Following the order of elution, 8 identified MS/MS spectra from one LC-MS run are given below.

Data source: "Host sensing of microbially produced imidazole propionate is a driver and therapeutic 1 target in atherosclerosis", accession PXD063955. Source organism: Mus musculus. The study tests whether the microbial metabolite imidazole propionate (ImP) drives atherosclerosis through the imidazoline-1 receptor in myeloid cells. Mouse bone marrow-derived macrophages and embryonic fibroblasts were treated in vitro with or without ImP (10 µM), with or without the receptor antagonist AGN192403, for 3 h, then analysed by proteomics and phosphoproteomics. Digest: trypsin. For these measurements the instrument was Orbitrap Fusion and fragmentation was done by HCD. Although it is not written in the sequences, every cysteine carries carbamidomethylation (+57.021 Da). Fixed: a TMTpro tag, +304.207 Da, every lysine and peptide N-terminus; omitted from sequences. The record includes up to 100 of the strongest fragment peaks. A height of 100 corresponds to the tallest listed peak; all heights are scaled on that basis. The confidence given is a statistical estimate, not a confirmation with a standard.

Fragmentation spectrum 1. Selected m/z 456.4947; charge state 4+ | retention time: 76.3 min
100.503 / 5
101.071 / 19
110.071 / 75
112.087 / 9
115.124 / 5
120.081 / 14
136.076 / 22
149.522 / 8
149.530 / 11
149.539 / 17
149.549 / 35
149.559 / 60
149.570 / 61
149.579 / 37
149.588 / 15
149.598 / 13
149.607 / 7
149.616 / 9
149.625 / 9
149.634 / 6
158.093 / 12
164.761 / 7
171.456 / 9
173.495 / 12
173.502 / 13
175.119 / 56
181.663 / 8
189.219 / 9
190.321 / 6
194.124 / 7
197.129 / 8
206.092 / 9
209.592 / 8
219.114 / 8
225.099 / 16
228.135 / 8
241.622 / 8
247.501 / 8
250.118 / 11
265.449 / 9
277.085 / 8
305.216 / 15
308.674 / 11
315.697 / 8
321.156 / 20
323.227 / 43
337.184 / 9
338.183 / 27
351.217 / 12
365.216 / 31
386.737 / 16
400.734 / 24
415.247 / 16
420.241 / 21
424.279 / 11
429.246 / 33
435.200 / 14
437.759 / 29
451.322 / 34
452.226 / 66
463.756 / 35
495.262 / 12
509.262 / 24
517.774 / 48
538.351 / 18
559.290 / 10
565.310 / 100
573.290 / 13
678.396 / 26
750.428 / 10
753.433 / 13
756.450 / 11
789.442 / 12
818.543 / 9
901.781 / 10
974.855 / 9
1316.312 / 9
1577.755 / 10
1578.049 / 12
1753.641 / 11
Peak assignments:
101.07,imm. Q
110.07,imm. H
112.09,imm. R-NH3
136.08,imm. Y
158.09,y1-NH3
175.12,y1
305.22,tag ion
308.67,b3²⁺
321.16,y2-NH3
338.18,y2
365.22,b4²⁺
400.73,b5²⁺
420.24,b6-H2O²⁺
429.25,b6²⁺
435.20,y3-NH3
452.23,y3
509.26,b7²⁺
565.31,y4
573.29,b8²⁺
678.40,y5
Sequences that fit:
* HSSLAGCQIINYR | 99%
Error: +0.9 ppm | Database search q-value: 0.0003

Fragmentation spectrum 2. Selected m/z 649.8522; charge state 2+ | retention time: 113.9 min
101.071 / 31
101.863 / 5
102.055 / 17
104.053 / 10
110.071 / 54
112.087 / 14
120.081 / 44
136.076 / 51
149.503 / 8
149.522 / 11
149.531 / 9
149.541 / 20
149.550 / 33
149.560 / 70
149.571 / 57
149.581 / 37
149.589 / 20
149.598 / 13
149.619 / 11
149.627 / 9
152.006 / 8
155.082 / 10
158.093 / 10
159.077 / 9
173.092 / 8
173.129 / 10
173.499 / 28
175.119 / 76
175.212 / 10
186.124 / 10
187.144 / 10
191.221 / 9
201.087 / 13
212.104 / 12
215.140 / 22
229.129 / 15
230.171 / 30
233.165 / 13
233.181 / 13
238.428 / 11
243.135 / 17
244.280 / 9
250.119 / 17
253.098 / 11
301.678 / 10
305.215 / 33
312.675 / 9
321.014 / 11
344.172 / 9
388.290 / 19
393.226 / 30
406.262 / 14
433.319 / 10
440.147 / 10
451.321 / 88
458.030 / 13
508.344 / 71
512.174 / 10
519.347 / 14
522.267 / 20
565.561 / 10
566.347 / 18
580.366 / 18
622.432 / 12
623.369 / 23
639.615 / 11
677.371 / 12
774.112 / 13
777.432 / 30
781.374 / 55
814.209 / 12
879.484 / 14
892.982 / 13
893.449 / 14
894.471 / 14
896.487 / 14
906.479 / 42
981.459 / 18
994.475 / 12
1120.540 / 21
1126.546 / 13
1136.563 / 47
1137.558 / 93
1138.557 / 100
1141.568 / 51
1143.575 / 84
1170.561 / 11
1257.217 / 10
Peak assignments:
102.06,imm. E
112.09,imm. R-NH3
120.08,imm. F
158.09,y1-NH3
175.12,y1
229.13,y2-NH3
305.22,tag ion
393.23,y3
406.26,b1
519.35,b2
522.27,y4
777.43,b4
906.48,b5
Sequences that fit:
* TLEEEFAR | 99%
Error: +4.6 ppm | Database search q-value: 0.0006

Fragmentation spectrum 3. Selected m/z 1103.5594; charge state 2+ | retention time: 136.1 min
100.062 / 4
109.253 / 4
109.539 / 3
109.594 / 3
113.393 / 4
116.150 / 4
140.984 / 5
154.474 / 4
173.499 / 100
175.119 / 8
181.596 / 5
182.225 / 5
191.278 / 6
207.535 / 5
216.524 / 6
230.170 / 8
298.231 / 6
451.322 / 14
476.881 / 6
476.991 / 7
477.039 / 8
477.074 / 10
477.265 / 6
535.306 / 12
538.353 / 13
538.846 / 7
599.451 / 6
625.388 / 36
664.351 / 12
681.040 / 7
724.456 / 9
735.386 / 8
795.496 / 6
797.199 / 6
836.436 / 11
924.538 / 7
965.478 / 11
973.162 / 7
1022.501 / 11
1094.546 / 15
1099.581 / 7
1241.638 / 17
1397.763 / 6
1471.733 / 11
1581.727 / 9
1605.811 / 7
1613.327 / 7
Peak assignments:
451.32,y1
535.31,b2
538.35,y2
625.39,y3
664.35,b3
724.46,y4
735.39,b4
795.50,y5
836.44,b5
924.54,y6
965.48,b6
1022.50,b7
1094.55,parent-H2O²⁺
1241.64,y9
1471.73,y11
1581.73,b12
Sequences that fit:
* TEEATEGMEEAVSSK | 99%
Error: +3.4 ppm | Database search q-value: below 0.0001

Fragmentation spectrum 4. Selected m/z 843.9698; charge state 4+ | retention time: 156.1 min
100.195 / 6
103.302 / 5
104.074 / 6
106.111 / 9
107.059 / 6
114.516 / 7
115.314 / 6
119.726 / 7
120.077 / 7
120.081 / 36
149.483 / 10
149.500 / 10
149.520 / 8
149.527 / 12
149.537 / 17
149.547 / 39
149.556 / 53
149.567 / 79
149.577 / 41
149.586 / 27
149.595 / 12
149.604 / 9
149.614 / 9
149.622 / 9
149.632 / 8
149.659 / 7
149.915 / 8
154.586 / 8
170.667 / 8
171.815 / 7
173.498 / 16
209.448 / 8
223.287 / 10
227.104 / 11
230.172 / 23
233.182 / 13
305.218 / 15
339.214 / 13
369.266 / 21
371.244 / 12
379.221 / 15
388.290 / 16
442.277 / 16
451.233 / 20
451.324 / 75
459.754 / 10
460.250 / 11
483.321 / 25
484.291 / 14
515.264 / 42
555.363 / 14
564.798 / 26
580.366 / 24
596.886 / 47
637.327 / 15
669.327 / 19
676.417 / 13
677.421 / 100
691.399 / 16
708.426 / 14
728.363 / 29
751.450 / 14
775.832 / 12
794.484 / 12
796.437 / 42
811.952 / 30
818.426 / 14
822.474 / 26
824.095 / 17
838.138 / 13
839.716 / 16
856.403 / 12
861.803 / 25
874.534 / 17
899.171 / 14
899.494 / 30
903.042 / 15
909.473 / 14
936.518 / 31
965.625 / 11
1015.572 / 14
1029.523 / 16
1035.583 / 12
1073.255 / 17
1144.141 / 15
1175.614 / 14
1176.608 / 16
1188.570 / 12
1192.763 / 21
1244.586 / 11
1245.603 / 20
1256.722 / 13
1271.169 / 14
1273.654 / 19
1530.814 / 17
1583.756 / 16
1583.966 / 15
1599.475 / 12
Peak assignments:
305.22,tag ion
339.21,y3²⁺
369.27,b1²⁺
451.32,y1
484.29,b3²⁺
580.37,y2
677.42,y3
691.40,KEE internal
728.36,b7²⁺
824.10,b14³⁺
839.72,parent-NH3⁴⁺
861.80,b15³⁺
874.53,y10²⁺
899.49,b16³⁺
903.04,y11²⁺
Sequences that fit:
* KDDDDEEIGGPKEELIPEK | 99%
Error: +1.4 ppm | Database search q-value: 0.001

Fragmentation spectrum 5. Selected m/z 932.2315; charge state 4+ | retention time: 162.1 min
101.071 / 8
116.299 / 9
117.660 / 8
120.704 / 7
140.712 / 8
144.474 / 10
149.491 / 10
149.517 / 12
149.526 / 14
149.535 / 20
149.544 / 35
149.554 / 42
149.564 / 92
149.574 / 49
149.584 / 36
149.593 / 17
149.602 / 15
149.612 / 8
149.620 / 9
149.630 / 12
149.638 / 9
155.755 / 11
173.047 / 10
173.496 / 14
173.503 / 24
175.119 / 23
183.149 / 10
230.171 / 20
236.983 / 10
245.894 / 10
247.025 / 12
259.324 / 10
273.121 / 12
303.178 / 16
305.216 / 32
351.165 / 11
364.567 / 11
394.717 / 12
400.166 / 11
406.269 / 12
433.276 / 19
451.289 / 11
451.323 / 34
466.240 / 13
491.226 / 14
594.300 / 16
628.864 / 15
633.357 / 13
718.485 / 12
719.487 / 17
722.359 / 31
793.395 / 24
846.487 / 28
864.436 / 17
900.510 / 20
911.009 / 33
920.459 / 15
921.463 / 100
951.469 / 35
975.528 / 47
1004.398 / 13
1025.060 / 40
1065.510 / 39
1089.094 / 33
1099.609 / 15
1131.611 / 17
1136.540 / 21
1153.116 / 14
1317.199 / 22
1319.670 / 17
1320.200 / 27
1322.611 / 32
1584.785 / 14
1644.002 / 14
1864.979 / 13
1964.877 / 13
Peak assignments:
101.07,imm. Q
175.12,y1
273.12,SGQ internal
303.18,y2
305.22,tag ion
433.28,b1
466.24,y3
491.23,AQQY internal
594.30,y4
722.36,y5
793.40,y6
846.49,b10²⁺
864.44,y7
911.01,b11²⁺
921.46,b6
951.47,y8
975.53,b12²⁺
1025.06,b13²⁺
1065.51,y9
1089.09,b14²⁺
1131.61,b8
1136.54,y10
1153.12,b16²⁺
1322.61,y12
Sequences that fit:
* QSGQTDPLQKEEVQAGVDAANSAAQQYQR | 99%
Error: +1.8 ppm | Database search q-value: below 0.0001

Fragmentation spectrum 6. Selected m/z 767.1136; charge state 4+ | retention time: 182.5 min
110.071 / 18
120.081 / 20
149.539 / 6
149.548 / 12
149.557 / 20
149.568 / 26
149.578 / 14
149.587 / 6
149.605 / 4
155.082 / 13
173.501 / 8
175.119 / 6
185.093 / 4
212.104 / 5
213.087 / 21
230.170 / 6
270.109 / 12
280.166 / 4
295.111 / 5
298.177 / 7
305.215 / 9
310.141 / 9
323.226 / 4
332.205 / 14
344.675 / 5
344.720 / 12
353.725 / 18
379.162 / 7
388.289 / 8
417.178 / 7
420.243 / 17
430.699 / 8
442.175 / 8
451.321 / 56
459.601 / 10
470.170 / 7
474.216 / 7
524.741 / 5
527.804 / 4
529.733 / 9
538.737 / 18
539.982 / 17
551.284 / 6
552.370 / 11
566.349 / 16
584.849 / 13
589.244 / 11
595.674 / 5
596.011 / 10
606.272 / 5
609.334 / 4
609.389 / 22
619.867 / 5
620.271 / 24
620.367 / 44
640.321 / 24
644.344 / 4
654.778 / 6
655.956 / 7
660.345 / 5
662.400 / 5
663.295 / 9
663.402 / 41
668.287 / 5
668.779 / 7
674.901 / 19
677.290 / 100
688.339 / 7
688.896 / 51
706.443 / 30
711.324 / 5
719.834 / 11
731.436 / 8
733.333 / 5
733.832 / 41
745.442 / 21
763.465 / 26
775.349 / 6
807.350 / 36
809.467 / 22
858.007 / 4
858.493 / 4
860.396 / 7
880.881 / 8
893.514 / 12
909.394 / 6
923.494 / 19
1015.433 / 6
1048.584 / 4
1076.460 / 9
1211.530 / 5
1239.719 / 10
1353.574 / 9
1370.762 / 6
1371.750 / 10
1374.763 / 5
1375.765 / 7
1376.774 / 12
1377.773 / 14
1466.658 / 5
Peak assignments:
110.07,imm. H
120.08,imm. F
155.08,GP internal
185.09,PD-CO internal
212.10,GPG internal
213.09,PD internal
270.11,GPD internal
295.11,M[Oxidation]F internal
305.22,tag ion
344.68,b3²⁺
344.72,y4-H2O²⁺
353.73,y4²⁺
417.18,FGPD internal
420.24,b1
430.70,b5²⁺
451.32,y1
474.22,b6²⁺
529.73,b7-H2O²⁺
538.74,b7²⁺
551.28,b2
552.37,y2
609.39,y3
620.27,b8²⁺
644.34,y10-H2O²⁺
660.35,a3
668.29,b9-H2O²⁺
668.78,b9-NH3²⁺
677.29,b9²⁺
688.34,b3
706.44,y4
733.83,b10²⁺
763.47,y5
807.35,b11²⁺
860.40,b5
880.88,b12²⁺
909.39,b13²⁺
923.49,y6
1015.43,b15²⁺
1076.46,b7
1353.57,b9
1466.66,b10
Sequences that fit:
* DMHGDSEYNIM[Oxidation]FGPDICGPGTK | 99%
Error: +0.9 ppm | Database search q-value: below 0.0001

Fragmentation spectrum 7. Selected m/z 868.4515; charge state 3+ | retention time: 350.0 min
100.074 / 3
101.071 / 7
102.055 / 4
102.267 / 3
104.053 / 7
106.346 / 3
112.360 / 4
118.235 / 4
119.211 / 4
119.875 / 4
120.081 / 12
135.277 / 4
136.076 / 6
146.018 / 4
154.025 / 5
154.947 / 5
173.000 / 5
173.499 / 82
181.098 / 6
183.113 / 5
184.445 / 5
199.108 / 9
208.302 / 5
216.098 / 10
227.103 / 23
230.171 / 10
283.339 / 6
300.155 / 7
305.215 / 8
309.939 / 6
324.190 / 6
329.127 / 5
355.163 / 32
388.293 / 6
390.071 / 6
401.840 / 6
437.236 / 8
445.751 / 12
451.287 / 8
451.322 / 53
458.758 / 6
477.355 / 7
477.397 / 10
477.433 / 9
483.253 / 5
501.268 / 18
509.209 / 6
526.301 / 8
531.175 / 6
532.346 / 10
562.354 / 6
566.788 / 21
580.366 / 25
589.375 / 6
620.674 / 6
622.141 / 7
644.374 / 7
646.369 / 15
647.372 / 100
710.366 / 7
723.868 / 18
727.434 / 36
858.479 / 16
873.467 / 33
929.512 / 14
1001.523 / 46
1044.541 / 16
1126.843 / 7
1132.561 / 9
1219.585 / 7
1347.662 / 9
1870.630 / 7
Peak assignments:
101.07,imm. Q
102.06,imm. E
104.05,imm. M
120.08,imm. F
199.11,PE-CO internal
216.10,SQ internal
227.10,PE internal
300.16,LDA internal
305.22,tag ion
355.16,PEQ internal
451.32,y1
532.35,b2
562.35,y2-H2O
580.37,y2
647.37,b3
727.43,y3
858.48,y4
873.47,b5
929.51,y5
1001.52,b6
1044.54,y6
1132.56,b7
1347.66,b9
Sequences that fit:
* NLDPEQMSQVLDAMFEK | 99%
Error: +2.3 ppm | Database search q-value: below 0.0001

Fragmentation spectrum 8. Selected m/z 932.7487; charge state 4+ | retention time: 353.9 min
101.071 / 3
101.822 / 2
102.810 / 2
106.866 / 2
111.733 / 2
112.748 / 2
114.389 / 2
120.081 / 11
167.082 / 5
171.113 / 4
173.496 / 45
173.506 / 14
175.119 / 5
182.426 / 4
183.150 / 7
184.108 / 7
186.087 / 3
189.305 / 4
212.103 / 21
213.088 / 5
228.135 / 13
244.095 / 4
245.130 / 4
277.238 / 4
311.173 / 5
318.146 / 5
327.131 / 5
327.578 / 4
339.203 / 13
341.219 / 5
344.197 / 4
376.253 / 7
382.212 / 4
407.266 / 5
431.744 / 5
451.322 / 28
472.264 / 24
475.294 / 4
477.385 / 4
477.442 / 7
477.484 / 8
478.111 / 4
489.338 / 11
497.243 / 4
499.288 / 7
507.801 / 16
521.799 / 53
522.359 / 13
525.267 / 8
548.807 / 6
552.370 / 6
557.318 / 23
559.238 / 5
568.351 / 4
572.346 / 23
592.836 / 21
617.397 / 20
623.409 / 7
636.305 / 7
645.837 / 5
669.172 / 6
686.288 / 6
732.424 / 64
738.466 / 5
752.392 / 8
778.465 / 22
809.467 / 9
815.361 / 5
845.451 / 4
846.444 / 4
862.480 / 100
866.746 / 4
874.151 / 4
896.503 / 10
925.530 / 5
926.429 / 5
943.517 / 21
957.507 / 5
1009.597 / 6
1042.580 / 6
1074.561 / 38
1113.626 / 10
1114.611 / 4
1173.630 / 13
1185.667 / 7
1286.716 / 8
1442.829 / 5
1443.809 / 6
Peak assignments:
101.07,imm. Q
120.08,imm. F
175.12,y1
228.14,AGV internal
311.17,PNV internal
318.15,PGY internal
327.13,DPN internal
339.20,PIQ internal
341.22,AGVI internal
376.25,b1
382.21,PNVA internal
431.74,y8²⁺
489.34,b2
525.27,PIQGE internal
617.40,b3
732.42,b4
845.45,y8-NH3
862.48,y8
943.52,b6
1042.58,b7
1074.56,y10
1113.63,b8
1173.63,y11
1286.72,y12
Sequences that fit:
* ALQDPNVAAFMVEPIQGEAGVIVPDPGYLTGVR | 90%
Error: +1.1 ppm | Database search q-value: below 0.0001